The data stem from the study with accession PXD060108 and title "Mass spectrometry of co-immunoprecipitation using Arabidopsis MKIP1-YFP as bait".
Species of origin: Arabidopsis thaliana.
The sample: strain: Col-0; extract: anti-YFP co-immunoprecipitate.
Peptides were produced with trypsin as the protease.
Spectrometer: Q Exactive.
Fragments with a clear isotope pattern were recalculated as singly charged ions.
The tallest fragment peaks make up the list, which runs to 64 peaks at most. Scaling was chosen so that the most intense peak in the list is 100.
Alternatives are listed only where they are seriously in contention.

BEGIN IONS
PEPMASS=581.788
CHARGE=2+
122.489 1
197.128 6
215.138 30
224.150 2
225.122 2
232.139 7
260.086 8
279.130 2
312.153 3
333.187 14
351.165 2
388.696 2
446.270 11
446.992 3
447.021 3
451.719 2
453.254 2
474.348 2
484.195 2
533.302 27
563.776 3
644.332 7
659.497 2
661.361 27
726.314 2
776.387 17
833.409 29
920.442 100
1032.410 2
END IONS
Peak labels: 232.14: y2, 333.19: y3, 446.27: y4, 533.30: y5, 661.36: y6, 776.39: y7, 388.70: y7^2+, 833.41: y8, 920.44: y9, 644.33: y6-NH3, 451.72: y9-H2O^2+, 225.12: b2-H2O, 312.15: b3-H2O, 215.14: a2, 260.09: SGD internal
Peptide call: ELSGDQSLTGR
Est. probability: 0.99
Modifications: none; Formula: C46H79N15O20; Cleavages seen: 8 of 10; Precursor neutral mass: 1161.561 Da; Order not fixed by the main ion series: E1-L2, G10-R11